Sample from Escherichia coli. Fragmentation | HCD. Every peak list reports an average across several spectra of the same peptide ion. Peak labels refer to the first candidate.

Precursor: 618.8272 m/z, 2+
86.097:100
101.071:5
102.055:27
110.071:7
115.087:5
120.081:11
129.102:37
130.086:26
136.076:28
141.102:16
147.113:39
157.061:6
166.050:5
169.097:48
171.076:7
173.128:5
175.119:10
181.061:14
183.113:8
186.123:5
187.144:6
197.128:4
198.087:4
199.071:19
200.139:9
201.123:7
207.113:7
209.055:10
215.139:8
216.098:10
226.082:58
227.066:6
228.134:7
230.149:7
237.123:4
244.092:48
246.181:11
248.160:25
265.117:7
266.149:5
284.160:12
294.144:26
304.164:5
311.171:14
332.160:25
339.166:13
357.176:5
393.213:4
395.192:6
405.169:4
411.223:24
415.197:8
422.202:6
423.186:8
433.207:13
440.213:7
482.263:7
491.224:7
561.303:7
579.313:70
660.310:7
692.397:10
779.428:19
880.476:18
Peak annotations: 147.113 [y_1 +K] | 248.160 [y_2 +T] | 411.223 [y_3 +Y] | 482.263 [y_4 +A] | 579.313 [y_5 +P] | 692.397 [y_6 +L] | 779.428 [y_7 +S] | 880.476 [y_8 +T] | 244.092 [b_2 +EN] | 357.176 [b_3 +L] | 129.102 [y_1-18] | 130.086 [y_1-17] | 230.149 [y_2-18] | 393.213 [y_3-18] | 561.303 [y_5-18] | 226.082 [b_2-18] | 227.066 [b_2-17] | 339.166 [b_3-18] | 440.213 [b_4-18] | 102.055 [a_1] | 216.098 [a_2] | 141.102 [internal PA-28] | 169.097 [internal PA] | 173.128 [internal SL-28] | 183.113 [internal SL-18] | 187.144 [internal LT-28] | 197.128 [internal LT-18] | 200.139 [internal NL-28] | 201.123 [internal SL] | 215.139 [internal LT] | 228.134 [internal NL] | 237.123 [internal YT-28] | 265.117 [internal YT] | 332.160 [internal PAY] | 433.207 [internal PAYT] | 86.097 [immonium L/I] | 136.076 [immonium Y]
Candidates:
#1 ENLTSLPAYTK | confident
PTMs: none
Formula: C55H89N13O19
Theoretical neutral mass: 1235.6398 Da
Intensity explained: 77%